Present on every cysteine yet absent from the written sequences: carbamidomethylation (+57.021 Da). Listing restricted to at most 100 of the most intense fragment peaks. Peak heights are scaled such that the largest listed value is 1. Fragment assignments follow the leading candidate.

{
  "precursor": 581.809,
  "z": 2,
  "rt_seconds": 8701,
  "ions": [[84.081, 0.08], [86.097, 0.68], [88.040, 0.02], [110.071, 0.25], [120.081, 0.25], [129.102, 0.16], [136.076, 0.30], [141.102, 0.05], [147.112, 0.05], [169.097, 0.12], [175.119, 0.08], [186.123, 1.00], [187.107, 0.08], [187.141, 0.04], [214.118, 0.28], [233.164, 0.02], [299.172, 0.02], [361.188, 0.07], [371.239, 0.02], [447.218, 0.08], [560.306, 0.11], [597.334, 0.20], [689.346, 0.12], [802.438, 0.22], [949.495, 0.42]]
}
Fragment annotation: 147.112 y1+, 447.218 y4+, 560.306 y5+, 689.346 y6+, 802.438 y7+, 949.495 y8+, 214.118 b2+, 361.188 b3+, 129.102 y1-H2O+, 186.123 a2+, 299.172 int. LNA, 84.081 immonium K-NH3, 86.097 immonium L/I, 88.040 immonium D, 120.081 immonium F
Assignment: NVFLQ(+0.98)LNADK [high]
Modifications: deamidation on Q5
Chemical formula: C52H83N13O17
Theoretical neutral mass: 1161.6030 Da
Bond coverage: 6 of 9
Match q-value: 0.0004
Stretches of unproven order: N1-V2, N7-D9

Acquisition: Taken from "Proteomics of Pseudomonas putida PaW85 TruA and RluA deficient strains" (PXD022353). The sample was sourced from Pseudomonas putida KT2440. The sample: strain: PaW85 (KT2440 isogenic); material: whole cells; genotype: rluA deletion; medium: M9 glucose + casamino acids; time: mid-log phase. Peptides were produced with trypsin as the protease. Measured on LTQ Orbitrap XL.